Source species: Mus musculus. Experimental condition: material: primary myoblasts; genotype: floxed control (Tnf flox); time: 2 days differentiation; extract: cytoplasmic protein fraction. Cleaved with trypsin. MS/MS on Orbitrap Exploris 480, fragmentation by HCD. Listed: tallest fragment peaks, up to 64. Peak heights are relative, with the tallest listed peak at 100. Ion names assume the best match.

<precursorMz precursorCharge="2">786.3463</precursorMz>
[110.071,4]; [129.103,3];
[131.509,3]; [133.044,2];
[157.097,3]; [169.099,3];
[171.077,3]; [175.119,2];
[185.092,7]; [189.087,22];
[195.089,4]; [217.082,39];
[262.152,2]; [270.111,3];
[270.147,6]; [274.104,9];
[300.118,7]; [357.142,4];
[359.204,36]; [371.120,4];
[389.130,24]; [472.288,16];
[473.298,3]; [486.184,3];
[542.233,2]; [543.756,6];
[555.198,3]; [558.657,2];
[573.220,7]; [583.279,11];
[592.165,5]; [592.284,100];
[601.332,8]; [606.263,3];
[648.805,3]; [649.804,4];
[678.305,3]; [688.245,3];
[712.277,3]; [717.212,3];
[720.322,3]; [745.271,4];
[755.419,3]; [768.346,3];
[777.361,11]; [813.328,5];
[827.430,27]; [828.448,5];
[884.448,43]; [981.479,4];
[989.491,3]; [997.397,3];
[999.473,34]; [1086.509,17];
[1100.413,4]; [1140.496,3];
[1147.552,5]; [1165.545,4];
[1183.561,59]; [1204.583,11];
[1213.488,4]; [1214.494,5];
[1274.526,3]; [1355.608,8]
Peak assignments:
- 157.097: internal PS-CO
- 175.119: y1
- 185.092: internal PS
- 189.087: a2
- 217.082: b2
- 262.152: y2
- 270.111: internal GDP
- 274.104: b3
- 300.118: internal DPS
- 357.142: internal GDPS
- 359.204: y3
- 371.120: b4-H2O
- 389.130: b4
- 472.288: y4
- 486.184: b5
- 543.756: y10 2+
- 573.220: b6
- 583.279: y11-H2O 2+
- 592.284: y11 2+
- 601.332: y5
- 649.804: y12 2+
- 678.305: y13 2+
- 688.245: b7
- 745.271: b8
- 827.430: y7
- 884.448: y8
- 999.473: y9
- 1086.509: y10
- 1100.413: b11
- 1165.545: y11-H2O
- 1183.561: y11
- 1213.488: b12
- 1214.494: b12 iso1
- 1355.608: y13
Assignment: SEGDPSN[Deamidated]GPEELPSR (0.99)
Elemental formula: C63H98N18O29
Explained intensity: 82%
Bond coverage: 12 of 14
Protein: Raftlin (Rftn1, Q6A0D4)
Position in protein: 263-277
Precursor neutral mass: 1570.678 Da